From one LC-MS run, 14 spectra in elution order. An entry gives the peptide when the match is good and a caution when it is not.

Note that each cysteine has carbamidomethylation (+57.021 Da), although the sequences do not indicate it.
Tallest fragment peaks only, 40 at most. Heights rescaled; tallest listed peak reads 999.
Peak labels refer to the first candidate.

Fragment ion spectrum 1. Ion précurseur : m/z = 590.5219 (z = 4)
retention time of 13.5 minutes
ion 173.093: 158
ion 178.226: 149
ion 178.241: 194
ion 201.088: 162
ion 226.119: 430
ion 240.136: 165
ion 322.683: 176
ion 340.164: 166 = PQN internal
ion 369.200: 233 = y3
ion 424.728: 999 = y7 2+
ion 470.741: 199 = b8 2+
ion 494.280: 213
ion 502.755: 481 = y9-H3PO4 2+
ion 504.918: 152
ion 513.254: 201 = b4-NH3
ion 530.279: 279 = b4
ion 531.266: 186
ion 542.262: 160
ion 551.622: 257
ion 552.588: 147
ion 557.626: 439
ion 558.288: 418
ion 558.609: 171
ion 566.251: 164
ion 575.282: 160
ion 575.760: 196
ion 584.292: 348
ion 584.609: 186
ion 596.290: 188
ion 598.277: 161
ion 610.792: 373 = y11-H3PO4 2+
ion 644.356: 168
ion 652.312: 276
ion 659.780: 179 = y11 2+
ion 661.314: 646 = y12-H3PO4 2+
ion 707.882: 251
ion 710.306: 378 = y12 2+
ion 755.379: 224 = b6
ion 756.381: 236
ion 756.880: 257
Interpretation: KLCQPQNATTDSS(+79.97)PPREHGR
ID confidence: fair, 70%
Next best: KLCQPQNATTDS(+79.97)SPPREHGR (speculative, 15%)

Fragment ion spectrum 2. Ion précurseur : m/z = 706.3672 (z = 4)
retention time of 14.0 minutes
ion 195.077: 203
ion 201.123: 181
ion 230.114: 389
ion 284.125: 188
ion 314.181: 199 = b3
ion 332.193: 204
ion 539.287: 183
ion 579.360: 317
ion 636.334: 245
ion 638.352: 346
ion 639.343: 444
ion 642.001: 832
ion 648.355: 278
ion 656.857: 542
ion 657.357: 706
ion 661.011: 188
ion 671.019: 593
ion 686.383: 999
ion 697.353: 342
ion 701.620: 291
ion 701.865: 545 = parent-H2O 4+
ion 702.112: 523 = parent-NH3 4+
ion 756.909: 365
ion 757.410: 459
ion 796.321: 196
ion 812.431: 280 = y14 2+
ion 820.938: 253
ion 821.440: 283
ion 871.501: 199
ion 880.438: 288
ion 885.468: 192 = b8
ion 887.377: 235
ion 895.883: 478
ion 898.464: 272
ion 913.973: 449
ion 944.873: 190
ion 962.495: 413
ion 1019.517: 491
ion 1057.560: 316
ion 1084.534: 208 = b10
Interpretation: GKQLSWNAAQDPGHLPPDVRETLHR
ID confidence: tentative, 60%

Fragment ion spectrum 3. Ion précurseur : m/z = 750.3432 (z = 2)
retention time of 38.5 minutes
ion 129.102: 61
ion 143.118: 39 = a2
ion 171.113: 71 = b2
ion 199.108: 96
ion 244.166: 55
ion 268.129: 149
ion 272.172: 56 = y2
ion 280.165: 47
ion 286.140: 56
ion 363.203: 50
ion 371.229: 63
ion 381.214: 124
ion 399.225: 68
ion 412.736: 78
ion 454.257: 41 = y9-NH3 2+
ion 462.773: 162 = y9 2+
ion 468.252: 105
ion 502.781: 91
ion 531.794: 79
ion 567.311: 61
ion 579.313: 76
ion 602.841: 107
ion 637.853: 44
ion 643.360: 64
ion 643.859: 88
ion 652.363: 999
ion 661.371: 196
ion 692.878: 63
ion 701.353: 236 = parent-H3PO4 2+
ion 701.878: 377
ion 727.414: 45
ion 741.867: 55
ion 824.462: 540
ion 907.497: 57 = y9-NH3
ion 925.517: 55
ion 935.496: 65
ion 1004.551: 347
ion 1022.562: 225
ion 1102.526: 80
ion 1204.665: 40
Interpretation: GLAS(+79.97)S(+79.97)PTGGALRPR
ID confidence: tentative, 60%

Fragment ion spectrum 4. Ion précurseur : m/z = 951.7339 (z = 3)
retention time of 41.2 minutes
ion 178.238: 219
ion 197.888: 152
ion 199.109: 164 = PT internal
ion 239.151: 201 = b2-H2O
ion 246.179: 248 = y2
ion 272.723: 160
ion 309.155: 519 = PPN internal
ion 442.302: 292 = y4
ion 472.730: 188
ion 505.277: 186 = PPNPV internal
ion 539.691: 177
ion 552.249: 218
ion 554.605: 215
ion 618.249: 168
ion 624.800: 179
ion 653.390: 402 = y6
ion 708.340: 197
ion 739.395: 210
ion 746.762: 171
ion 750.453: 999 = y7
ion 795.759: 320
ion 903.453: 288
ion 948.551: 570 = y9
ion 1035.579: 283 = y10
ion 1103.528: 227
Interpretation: QKS(+79.97)NSQCDS(+79.97)HDEEISPTPPNPVVK
ID confidence: speculative, 25%
Next best: QKSNS(+79.97)QCDS(+79.97)HDEEISPTPPNPVVK (speculative, 25%); QKS(+79.97)NS(+79.97)QCDSHDEEISPTPPNPVVK (speculative, 20%); QKS(+79.97)NSQCDSHDEEIS(+79.97)PTPPNPVVK (speculative, 5%)

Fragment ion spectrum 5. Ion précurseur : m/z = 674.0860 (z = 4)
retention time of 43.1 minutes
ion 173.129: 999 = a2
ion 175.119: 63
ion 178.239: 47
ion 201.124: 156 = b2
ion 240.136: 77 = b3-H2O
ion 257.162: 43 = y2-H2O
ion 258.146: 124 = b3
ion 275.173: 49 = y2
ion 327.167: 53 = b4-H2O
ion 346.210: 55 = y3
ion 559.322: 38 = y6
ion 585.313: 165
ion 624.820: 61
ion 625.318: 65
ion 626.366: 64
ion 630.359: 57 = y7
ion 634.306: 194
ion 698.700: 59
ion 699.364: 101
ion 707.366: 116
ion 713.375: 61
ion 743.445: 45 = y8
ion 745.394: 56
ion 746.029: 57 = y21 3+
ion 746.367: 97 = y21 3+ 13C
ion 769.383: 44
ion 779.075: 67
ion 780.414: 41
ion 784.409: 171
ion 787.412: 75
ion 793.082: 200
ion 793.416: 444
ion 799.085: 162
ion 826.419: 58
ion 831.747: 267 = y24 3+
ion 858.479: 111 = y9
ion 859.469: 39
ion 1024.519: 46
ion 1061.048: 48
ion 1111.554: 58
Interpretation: SIGSLPEREPSASTS(+79.97)QKDLAAAAAQK
ID confidence: speculative, 20%
Next best: SIGS(+79.97)LPEREPSASTSQKDLAAAAAQK (speculative, 20%); SIGSLPEREPSAS(+79.97)TSQKDLAAAAAQK (speculative, 20%); SIGSLPEREPS(+79.97)ASTSQKDLAAAAAQK (speculative, 20%)

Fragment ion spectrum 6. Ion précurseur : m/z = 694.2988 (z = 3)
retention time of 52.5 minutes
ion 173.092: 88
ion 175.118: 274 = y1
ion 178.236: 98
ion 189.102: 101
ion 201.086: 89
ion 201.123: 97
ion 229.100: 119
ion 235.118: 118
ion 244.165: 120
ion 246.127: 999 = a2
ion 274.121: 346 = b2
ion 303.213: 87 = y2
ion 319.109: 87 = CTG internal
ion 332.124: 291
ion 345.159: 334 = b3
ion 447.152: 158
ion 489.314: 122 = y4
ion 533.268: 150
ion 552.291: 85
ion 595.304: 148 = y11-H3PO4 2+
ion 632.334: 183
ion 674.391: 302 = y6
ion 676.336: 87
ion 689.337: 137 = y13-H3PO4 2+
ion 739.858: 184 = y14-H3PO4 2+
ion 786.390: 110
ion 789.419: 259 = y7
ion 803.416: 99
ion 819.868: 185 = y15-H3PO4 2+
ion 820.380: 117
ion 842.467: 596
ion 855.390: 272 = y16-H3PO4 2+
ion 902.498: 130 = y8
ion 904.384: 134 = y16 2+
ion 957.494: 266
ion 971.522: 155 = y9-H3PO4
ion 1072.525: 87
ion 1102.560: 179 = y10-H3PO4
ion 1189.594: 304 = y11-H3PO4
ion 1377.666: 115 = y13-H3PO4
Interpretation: CLACTGMSMS(+79.97)LDGQSVKR
ID confidence: firm, 98%
Cleavages seen: 8 of 17

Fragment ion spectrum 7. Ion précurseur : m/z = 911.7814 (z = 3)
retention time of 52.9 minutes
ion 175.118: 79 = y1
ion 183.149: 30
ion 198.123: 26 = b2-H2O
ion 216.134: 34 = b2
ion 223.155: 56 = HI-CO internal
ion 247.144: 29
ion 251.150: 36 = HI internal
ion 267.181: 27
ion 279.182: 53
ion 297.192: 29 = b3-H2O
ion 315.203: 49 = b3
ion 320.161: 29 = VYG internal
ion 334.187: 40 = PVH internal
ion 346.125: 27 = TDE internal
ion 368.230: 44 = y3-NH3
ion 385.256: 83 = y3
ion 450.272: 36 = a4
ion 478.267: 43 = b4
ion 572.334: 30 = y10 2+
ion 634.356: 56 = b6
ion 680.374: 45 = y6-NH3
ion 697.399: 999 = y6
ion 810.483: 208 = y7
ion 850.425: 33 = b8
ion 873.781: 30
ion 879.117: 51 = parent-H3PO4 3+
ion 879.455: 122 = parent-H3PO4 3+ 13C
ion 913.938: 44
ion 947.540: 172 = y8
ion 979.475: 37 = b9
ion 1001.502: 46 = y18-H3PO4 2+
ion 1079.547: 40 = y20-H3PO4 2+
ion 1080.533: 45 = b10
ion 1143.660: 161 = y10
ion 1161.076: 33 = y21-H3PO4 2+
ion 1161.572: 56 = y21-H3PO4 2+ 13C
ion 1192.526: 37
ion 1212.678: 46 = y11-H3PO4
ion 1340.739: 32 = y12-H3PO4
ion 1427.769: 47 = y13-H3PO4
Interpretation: KSVYGVTDETQSQS(+79.97)PVHIPSQPIR
ID confidence: firm, 98%
Cleavages seen: 13 of 23
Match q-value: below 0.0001

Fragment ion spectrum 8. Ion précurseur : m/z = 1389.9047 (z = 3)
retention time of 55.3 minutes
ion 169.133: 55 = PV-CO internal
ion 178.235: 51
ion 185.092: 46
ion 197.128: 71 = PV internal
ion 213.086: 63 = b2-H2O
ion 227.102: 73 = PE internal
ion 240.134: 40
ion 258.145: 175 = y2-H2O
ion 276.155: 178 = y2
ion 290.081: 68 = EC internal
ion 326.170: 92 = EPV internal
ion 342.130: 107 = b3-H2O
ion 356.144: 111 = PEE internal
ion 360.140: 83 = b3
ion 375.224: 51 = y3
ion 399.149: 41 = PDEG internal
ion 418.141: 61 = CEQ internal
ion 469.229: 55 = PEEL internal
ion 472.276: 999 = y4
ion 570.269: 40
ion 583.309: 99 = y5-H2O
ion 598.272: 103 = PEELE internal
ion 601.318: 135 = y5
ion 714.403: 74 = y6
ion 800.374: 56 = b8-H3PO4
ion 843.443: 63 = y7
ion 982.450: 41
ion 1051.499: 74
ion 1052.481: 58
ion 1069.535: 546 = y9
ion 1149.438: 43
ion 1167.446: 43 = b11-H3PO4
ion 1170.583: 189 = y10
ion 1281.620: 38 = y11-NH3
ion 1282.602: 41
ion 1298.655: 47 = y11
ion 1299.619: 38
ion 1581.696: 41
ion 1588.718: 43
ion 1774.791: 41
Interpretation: ETEVS(+79.97)KGSAES(+79.97)PDEGITTTEGEGECEQTPEELEPVEK
ID confidence: speculative, 30%
Next best: ETEVSKGS(+79.97)AES(+79.97)PDEGITTTEGEGECEQTPEELEPVEK (speculative, 30%)

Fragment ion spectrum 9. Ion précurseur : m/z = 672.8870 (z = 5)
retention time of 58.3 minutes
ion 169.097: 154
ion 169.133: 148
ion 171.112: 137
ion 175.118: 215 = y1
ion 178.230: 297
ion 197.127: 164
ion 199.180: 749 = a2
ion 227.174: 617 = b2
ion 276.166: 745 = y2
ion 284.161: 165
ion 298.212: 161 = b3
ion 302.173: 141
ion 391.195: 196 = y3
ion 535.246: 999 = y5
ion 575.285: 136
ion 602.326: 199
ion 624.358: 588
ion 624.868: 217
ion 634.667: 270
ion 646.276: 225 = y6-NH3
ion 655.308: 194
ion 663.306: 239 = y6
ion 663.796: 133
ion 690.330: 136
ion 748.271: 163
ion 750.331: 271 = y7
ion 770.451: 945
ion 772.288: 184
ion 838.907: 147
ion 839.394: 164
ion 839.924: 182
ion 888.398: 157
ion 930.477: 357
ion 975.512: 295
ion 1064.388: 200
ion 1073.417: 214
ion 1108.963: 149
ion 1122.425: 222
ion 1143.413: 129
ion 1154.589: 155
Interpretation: LLAPEDVKQS(+79.97)PDEFCHSDFEDASQGSDTR
ID confidence: fair, 75%
Next best: LLAPEDVKQSPDEFCHS(+79.97)DFEDASQGSDTR (speculative, 10%)

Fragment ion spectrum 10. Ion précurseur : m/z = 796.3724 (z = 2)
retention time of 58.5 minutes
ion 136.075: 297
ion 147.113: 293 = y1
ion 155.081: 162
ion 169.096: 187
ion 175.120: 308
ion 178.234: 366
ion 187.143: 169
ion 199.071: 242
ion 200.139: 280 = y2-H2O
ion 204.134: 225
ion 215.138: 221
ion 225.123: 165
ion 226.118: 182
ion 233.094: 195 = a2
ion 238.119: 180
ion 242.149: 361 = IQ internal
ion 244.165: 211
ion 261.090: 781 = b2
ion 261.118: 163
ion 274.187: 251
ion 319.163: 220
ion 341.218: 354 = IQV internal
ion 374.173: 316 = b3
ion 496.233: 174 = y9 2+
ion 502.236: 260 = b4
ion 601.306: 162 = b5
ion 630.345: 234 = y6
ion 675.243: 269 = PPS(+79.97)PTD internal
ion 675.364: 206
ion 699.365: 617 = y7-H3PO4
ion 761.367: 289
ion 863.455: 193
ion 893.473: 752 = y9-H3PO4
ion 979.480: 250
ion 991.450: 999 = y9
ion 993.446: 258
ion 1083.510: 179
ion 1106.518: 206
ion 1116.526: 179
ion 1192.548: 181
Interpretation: MEIQVPPS(+79.97)PTDVAK
ID confidence: good, 90%
Cleavages seen: 6 of 13

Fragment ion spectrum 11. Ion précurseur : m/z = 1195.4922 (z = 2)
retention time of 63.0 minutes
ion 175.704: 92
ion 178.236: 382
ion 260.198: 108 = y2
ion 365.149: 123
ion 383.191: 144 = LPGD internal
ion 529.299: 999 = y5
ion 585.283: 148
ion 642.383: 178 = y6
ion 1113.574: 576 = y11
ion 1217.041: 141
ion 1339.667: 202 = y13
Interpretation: SDDGLS(+79.97)AASS(+79.97)PEPGTSELPGDLK
ID confidence: speculative, 15%
Next best: S(+79.97)DDGLSAASS(+79.97)PEPGTSELPGDLK (speculative, 15%); SDDGLSAAS(+79.97)S(+79.97)PEPGTSELPGDLK (speculative, 15%)

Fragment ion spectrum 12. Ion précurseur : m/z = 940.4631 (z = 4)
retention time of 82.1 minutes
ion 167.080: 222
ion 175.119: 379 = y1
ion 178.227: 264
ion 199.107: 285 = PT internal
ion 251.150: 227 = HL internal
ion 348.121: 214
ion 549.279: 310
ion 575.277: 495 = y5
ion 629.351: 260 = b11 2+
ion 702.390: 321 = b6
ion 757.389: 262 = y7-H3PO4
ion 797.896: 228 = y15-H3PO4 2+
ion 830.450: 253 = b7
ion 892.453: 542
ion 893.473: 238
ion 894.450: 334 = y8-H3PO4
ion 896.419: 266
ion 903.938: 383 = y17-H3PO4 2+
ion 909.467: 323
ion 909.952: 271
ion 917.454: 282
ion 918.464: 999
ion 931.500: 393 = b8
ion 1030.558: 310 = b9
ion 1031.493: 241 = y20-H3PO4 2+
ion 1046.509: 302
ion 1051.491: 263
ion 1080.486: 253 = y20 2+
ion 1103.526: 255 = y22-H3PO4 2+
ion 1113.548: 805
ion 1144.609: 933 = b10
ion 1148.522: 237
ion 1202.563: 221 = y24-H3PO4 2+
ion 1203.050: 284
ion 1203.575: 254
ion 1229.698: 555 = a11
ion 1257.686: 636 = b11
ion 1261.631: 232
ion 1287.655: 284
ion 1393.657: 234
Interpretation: RLFLGDQTVNLPTSGPGTPDSIEGVSQHLS(+79.97)PESSR
ID confidence: good, 90%
Cleavages seen: 9 of 34

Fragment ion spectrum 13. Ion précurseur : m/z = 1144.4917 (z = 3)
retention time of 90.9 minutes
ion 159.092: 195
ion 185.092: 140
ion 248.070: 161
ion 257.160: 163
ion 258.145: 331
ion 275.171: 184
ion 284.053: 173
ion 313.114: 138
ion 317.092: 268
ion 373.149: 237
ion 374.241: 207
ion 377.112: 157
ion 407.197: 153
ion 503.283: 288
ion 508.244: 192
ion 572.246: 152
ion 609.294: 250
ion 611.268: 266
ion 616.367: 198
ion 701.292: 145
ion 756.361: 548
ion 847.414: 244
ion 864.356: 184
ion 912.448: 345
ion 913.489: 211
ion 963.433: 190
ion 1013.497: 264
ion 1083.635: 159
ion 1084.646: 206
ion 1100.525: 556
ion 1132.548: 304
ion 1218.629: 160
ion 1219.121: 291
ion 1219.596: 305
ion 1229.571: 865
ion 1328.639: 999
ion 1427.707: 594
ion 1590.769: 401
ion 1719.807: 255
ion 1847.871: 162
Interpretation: none found

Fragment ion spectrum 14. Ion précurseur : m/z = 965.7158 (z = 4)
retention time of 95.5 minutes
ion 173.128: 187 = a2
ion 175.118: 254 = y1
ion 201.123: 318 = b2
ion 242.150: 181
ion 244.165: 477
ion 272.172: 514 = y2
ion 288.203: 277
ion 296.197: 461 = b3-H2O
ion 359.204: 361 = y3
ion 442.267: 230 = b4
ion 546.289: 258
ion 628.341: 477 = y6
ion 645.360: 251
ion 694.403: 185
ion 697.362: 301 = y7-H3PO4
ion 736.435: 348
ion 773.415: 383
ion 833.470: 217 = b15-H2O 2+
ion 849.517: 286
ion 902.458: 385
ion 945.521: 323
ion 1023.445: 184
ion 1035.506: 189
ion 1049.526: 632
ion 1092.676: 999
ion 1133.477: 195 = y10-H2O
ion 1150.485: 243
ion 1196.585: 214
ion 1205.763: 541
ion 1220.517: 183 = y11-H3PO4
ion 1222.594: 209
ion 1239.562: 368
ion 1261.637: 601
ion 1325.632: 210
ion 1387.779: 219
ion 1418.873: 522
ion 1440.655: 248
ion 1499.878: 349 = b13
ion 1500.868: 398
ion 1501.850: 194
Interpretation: LSLQLPILHHAYLPSIGGVDASCVS(+79.97)PCVS(+79.97)PTASPR
ID confidence: fair, 80%
Next best: LSLQLPILHHAYLPS(+79.97)IGGVDASCVSPCVS(+79.97)PTASPR (speculative, 5%)

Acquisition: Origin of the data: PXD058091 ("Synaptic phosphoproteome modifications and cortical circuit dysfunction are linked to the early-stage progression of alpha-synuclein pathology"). The sample was sourced from Mus musculus. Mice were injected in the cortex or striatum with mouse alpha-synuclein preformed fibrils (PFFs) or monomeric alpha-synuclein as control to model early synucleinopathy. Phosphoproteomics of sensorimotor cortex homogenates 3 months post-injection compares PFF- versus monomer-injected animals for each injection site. The sample: strain: C57; material: sensorimotor cortex homogenate; treatment: alpha-synuclein preformed fibrils; time: 3 months post-injection; extract: phosphopeptide enrichment (PolyMAC). Enzymatic digestion was performed using trypsin. Instrument: Orbitrap Fusion Lumos (fragmentation by HCD).